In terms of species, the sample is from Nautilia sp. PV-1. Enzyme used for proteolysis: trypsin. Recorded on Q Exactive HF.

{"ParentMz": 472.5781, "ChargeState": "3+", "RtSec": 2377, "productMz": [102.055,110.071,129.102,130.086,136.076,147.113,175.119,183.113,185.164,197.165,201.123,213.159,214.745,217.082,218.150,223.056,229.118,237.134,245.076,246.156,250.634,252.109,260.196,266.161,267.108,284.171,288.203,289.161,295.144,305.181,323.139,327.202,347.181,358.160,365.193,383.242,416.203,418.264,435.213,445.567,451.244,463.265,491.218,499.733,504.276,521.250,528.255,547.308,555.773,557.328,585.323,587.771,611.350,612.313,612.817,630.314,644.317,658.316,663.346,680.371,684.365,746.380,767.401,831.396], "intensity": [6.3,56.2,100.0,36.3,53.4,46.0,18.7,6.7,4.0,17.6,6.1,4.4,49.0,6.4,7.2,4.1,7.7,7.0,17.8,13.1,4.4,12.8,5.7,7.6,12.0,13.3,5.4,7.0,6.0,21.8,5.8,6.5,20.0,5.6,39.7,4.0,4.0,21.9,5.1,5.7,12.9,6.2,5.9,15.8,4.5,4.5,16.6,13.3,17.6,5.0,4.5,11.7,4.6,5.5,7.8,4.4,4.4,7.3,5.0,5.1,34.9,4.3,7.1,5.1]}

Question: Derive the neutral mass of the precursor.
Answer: The neutral mass is 1414.712 Da, from (m/z − 1.00728) × 3.

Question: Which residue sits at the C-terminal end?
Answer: Lysine, K.

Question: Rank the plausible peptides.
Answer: KIDEVM(+15.99)HEISAK
Certainty: 99%

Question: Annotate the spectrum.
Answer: {"102.055": "imm. E", "110.071": "imm. H", "129.102": "y1-H2O", "130.086": "y1-NH3", "147.113": "y1", "201.123": "y2-NH3", "218.150": "y2", "305.181": "y3", "358.160": "int(IDE)", "416.203": "y7(2+)", "418.264": "y4", "435.213": "b7(2+)", "451.244": "parent-CH4SO(3+)", "491.218": "b8-NH3(2+)", "499.733": "b8(2+)", "521.250": "y9-H2O(2+)", "547.308": "y5", "555.773": "y10-CH4SO(2+)", "557.328": "a5", "585.323": "b5", "587.771": "y10(2+)", "612.313": "y11-CH4SO(2+)", "612.817": "y11-CH4SO(2+)+i", "644.317": "y11(2+)", "684.365": "y6", "767.401": "y7-CH4SO", "831.396": "y7"}

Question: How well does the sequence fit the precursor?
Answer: We calculate m/z 472.5781, so the error is -0.1 ppm.

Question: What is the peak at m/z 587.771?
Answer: You are looking at y10(2+) at m/z 587.771, which corresponds to the last 10 residues (DEVMHEISAK), charge 2+.

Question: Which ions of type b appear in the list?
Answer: b5, b7 and b8.

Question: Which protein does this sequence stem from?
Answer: ATP synthase gamma chain (atpG, B9L7Y6, Nautilia profundicola), residues 48 to 59.